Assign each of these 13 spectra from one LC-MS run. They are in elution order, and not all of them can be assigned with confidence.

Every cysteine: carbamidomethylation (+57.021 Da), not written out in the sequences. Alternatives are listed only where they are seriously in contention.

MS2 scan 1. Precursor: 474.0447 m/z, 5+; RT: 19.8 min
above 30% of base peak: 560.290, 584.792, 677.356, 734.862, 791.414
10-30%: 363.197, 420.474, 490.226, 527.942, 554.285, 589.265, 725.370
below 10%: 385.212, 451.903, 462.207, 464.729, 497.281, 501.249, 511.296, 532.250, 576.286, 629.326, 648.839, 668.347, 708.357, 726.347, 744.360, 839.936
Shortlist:
1. VVDAM(+15.99)GVPIDGKGALSDHEQRR: 0.90
PTMs: oxidation on M5 | Formula: C98H164N32O34S | Explained intensity: 85%
Labelled peaks: y13++ 734.862, y15+++ 560.290, y12++ 677.356, y10++ 584.792, y14++ 791.414, y5++ 363.197, y5 725.370, y14+++ 527.942, b6 589.265, y13-NH3++ 726.347, y11++ 648.839, y15++ 839.936, y12-H2O++ 668.347, y12+++ 451.903, y10-NH3++ 576.286, b4 385.212, b5 532.250, y5-NH3 708.357

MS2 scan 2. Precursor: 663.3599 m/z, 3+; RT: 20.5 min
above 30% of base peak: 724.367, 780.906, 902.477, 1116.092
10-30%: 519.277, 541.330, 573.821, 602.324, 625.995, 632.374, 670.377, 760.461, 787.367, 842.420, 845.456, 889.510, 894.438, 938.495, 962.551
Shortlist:
1. LADKLEGDEKEKIEAATK: 0.90
PTMs: none | Formula: C85H146N22O32 | Explained intensity: 55%
Labelled peaks: y13++ 724.367, y14++ 780.906, y16++ 902.477, y10++ 573.821, y7 760.461, b5 541.330, b8 842.420, y5 519.277, y8 889.510, b6 670.377

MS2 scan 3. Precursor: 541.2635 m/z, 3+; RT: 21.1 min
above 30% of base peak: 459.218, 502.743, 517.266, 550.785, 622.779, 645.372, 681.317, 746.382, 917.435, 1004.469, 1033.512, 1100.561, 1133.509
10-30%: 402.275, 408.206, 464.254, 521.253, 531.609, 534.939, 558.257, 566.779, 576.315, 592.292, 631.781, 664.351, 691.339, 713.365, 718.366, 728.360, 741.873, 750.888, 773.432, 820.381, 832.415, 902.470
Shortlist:
1. FIVEESPEDADSKR: 0.99
PTMs: none | Formula: C69H108N18O27 | Explained intensity: 46%
Labelled peaks: y8 917.435, y8++ 459.218, y10 1133.509, y9 1004.469, y9++ 502.743, y11-H2O++ 622.779, y12++ 681.317, y6 691.339, y7 820.381, y11++ 631.781, y5 576.315, y10-H2O++ 558.257

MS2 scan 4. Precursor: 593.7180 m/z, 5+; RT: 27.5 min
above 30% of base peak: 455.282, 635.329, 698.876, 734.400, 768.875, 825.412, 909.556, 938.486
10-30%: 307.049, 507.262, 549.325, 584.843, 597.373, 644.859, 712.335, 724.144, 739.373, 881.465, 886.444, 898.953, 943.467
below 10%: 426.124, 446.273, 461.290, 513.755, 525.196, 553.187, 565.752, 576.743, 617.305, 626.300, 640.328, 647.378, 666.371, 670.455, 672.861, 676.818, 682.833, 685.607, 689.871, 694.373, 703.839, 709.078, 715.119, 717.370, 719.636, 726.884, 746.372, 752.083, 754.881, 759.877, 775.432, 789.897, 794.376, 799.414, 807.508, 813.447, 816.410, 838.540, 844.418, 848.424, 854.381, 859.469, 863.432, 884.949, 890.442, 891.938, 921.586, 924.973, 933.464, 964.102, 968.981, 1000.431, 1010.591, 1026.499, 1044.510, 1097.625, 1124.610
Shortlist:
1. ATSEHNAEGQLRELLFASTPSKPQKPK: 0.90
PTMs: none | Formula: C129H210N38O42 | Explained intensity: 33%
Labelled peaks: b15++ 825.412, b14++ 768.875, y8 909.556, y8++ 455.282, b16++ 898.953, y5 597.373, b13++ 712.335, y10++ 549.325, y11++ 584.843, y19+++ 709.078, b15-H2O++ 816.410, y10 1097.625, b14-H2O++ 759.877, b18-H2O++ 968.981, y23+++ 859.469, y8-H2O++ 446.273, y17+++ 647.378, y20+++ 752.083, y9 1010.591, b16-NH3++ 890.442

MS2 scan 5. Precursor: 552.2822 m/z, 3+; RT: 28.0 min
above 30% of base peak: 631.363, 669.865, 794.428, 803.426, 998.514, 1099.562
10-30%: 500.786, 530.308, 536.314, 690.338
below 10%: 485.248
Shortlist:
1. GPSAATATGFYTFHVK: 0.90
PTMs: none | Formula: C77H111N19O22 | Explained intensity: 48%
Labelled peaks: y6 794.428, y8 998.514, y9 1099.562, y5 631.363, y4 530.308

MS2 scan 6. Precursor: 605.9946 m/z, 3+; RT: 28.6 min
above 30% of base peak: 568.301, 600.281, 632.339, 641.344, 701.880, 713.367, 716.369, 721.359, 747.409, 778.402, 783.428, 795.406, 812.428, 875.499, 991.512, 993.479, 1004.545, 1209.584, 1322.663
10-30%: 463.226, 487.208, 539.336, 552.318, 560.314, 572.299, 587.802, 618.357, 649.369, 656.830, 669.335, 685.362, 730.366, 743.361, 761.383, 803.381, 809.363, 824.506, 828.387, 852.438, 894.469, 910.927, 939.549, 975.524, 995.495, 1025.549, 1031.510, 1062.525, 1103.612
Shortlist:
1. LHYGELVEKENFLPK: 0.99
PTMs: none | Formula: C85H130N20O24 | Explained intensity: 50%
Labelled peaks: y13++ 783.428, y14+++ 568.301, y8 1004.545, b6 713.367, b5 600.281, y7 875.499, b13-NH3++ 778.402, y12++ 701.880, b7 812.428, y6 747.409, b12-H2O++ 721.359, b11++ 656.830, y9 1103.612, y9++ 552.318, b12++ 730.366, y5 618.357

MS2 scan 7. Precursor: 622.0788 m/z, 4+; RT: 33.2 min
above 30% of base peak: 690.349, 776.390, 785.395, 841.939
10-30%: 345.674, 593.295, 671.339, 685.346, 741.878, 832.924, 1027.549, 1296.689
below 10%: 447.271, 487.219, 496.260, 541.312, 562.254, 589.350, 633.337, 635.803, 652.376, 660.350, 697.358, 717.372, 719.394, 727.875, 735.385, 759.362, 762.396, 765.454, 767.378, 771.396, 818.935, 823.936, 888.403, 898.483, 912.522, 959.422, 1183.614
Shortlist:
1. ASDLDKEERPEVLSLIPPYEGK: 0.75
2. ASDLDKEERPEVLSLLPPYEGK: 0.10
Leucine and isoleucine cannot be told apart here.
Labelled peaks (best match): y6 690.349, b14-H2O++ 776.390, b14++ 785.395, b15++ 841.939, y5 593.295, y6++ 345.674, b15-H2O++ 832.924, b13++ 741.878, b12++ 685.346, b11++ 635.803, b8 888.403, int. PPYE 487.219, b16++ 898.483, b7 759.362

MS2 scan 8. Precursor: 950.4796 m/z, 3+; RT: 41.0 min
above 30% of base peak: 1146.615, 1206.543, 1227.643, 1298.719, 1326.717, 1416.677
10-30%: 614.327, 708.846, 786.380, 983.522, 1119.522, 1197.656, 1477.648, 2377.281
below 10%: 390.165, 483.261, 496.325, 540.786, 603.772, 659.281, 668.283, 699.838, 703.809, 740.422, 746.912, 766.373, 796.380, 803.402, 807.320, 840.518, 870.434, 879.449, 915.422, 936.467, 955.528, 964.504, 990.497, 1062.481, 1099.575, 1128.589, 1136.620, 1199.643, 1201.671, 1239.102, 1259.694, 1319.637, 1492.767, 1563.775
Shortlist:
1. RGEADMM(+15.99)IAGGTEAAIIPIGLGGFVACR: 0.50
2. RGEADM(+15.99)MIAGGTEAAIIPIGLGGFVACR: 0.40
The peaks do not settle the modification site.
Labelled peaks (best match): b12 1206.543, y11 1146.615, b15 1477.648, y9 936.467, b14++ 703.809, b13-H2O++ 659.281, y12 1259.694, y8 879.449, b12++ 603.772, b13++ 668.283, b7 807.320, y7 766.373

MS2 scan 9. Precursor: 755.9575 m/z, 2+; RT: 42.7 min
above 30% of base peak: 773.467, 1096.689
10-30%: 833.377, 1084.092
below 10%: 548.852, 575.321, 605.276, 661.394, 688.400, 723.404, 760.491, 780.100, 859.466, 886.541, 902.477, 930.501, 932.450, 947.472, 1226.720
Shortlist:
1. ATIEPIIPIIFQR: 0.90
PTMs: none | Formula: C72H119N17O18 | Explained intensity: 60%
Labelled peaks: y9 1096.689, y6 773.467, y9++ 548.852, y11-NH3++ 661.394, y7 886.541

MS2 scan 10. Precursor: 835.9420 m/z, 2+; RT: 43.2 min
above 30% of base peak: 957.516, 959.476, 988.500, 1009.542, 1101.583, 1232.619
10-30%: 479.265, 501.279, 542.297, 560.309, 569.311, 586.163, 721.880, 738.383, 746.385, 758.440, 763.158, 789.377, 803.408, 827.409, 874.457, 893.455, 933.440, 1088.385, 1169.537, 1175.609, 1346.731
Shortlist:
1. DLPLMINQWANVTR: 0.99
PTMs: none | Formula: C74H119N21O21S | Explained intensity: 50%
Labelled peaks: y8 988.500, y9 1101.583, y10 1232.619, y6 746.385, y12++ 721.880, y5 560.309, parent-NH3++ 827.409, y5-H2O 542.297, y7 874.457, int. PLMIN 569.311

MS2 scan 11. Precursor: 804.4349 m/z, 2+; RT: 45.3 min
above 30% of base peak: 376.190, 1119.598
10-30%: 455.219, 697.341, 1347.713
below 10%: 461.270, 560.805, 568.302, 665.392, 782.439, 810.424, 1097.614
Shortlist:
1. FIDIPEEVLEIYK: 0.90
PTMs: none | Formula: C77H118N14O23 | Explained intensity: 85%
Labelled peaks: y9 1119.598, b3 376.190, y11 1347.713, int. PEEVLE 697.341, b5-H2O 568.302, y5 665.392

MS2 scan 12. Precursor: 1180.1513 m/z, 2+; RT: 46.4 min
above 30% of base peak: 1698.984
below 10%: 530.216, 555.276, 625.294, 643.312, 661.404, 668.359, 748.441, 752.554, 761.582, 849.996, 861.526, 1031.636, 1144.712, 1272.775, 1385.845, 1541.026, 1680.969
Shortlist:
1. STSASGGLPSELQLGLLSPLYLR: 0.90
PTMs: none | Formula: C105H175N27O34 | Explained intensity: 95%
Labelled peaks: y15 1698.984, y12 1385.845, y9 1031.636, y11 1272.775, y6 748.441, y15-H2O 1680.969, y10 1144.712, b7-H2O 530.216, y7 861.526, y5 661.404, y15++ 849.996, b8-H2O 643.312, int. PSELQL 668.359, int. PSELQ 555.276

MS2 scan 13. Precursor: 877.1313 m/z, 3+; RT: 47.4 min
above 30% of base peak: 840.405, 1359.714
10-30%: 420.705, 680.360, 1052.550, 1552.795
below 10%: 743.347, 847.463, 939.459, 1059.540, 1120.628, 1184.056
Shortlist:
1. (-17.03)-QKLTGSVLSSFLDFALVPGSEAHSR: 0.60
Labelled peaks: y8 840.405, b13 1359.714, y8++ 420.705, b13++ 680.360, y10 1052.550, y9 939.459, y7 743.347

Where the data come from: The sample was obtained from Arabidopsis thaliana. Sample conditions: material: rosette leaf, StrepTactin affinity eluate. Protease for the digest: trypsin. Instrument of acquisition: Q Exactive.